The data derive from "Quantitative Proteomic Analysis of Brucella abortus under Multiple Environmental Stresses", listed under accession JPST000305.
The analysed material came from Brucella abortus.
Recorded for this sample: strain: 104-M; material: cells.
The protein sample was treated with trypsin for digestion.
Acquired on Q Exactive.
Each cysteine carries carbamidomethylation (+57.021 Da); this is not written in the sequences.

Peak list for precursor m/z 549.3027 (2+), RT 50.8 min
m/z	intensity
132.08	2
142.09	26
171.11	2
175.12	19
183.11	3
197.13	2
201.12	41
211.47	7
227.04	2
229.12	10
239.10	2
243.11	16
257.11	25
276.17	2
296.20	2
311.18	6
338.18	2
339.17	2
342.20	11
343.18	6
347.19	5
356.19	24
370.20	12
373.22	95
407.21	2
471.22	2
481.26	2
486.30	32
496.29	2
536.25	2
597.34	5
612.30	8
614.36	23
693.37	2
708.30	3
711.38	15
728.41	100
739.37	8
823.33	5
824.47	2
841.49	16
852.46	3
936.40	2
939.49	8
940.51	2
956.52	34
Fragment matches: {"y1 +R": 175.12, "y2 +T": 276.17, "y3 +P": 373.22, "y4 +I": 486.30, "y5 +Q": 614.36, "y6 +N": 728.41, "y7 +I": 841.49, "y8 +D": 956.52, "b1 +[+42.0106]-V": 142.09, "b2 +D": 257.11, "b3 +I": 370.20, "b5 +NQ": 612.30, "y3-17": 356.19, "y5-17": 597.34, "y6-17": 711.38, "y7-17": 824.47, "y8-17": 939.49, "a2": 229.12, "a3": 342.20, "int NQ": 243.11, "int DINQ": 471.22}
Candidate: [+42.0106]-VDINQIPTR (0.99)
Elemental formula: C47H80N14O16 | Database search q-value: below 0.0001 | From protein: Small ribosomal subunit protein bS18 (rpsR, Q57ER3) | Position in protein: 2-10 | Measured neutral mass: 1096.591 Da